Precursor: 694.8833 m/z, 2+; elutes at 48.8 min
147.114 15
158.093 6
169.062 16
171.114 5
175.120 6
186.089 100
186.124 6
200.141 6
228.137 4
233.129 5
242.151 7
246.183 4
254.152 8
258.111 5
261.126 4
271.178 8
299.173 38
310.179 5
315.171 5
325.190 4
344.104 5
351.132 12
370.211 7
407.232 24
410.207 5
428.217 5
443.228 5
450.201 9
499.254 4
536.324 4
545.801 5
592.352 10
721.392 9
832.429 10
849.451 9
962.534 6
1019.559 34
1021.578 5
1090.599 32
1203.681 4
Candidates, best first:
1) ANIAGLQEGKPYK - 0.99
Modifications: none; Calculated mass: 1387.7460 Da; Share of listed intensity explained: 85%; Bond coverage: 10 of 12; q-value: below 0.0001; Source protein: Hemolin (A0A8R2M820); Neutral mass: 1387.752 Da
Explained peaks: 147.114 = y1, 310.179 = y2, 407.232 = y3, 592.352 = y5, 721.392 = y6, 849.451 = y7, 962.534 = y8, 1019.559 = y9, 1090.599 = y10, 545.801 = y10++, 1203.681 = y11, 186.089 = b2, 299.173 = b3, 370.211 = b4, 832.429 = y7-NH3, 169.062 = b2-NH3, 410.207 = b5-NH3, 158.093 = a2, 271.178 = a3, 171.114 = internal GL, 186.124 = internal GK, 200.141 = internal NI-CO, 228.137 = internal NI, 233.129 = internal PY-CO, 242.151 = internal LQ, 258.111 = internal QE, 261.126 = internal PY, 428.217 = internal GLQE, 443.228 = internal QEGK

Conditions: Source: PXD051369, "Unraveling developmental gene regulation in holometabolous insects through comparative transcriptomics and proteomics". The sample was prepared from Bombyx mori. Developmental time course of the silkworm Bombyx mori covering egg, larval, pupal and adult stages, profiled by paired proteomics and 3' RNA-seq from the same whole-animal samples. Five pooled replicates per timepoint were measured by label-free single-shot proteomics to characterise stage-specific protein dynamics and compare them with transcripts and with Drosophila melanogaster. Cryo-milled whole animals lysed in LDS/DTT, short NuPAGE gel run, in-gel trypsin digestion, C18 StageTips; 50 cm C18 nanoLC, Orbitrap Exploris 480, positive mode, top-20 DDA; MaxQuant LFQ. Sample conditions: material: whole animal; time: egg, freshly laid (white); stage: egg. The sample was digested using trypsin. Instrument and fragmentation method: Orbitrap Exploris 480, HCD.